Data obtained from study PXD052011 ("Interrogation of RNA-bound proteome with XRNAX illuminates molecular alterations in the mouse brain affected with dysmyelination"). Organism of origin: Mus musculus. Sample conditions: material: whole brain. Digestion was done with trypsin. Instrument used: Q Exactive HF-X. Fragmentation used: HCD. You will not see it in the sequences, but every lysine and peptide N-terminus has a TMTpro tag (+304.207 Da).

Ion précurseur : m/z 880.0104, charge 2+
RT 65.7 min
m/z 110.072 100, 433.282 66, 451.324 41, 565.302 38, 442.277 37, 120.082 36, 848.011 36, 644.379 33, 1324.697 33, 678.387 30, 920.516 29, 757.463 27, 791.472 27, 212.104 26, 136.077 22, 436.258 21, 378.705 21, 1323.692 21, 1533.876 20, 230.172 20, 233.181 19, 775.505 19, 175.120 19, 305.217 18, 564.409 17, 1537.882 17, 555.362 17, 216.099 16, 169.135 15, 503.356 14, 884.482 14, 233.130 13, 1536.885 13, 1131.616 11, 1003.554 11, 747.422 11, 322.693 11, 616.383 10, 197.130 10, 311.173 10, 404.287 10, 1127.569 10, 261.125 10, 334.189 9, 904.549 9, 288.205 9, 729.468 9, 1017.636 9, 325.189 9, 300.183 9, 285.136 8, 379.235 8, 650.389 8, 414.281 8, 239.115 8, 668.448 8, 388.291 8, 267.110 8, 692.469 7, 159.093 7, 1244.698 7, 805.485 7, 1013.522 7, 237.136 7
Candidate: MEILEM(+15.99)QLK, 0.99
Mods: oxidation on M6 | Calculated monoisotopic mass: 1757.9917 Da | Precursor error: +8.3 ppm | Share of listed intensity explained: 29% | Organism: Mus musculus | Measured neutral mass: 1758.006 Da
Peak assignments: 451.324 -> y1 +K, 564.409 -> y2 +L, 692.469 -> y3 +Q, 436.258 -> b1 +M, 565.302 -> b2 +E, 678.387 -> b3 +I, 791.472 -> b4 +L, 920.516 -> b5 +E, 775.505 -> y4-64, 904.549 -> y5-64, 1017.636 -> y6-64, 1003.554 -> b6-64, 1131.616 -> b7-64, 1244.698 -> b8-64, 650.389 -> a3, 848.011 -> p-64^2, 305.217 -> intact tag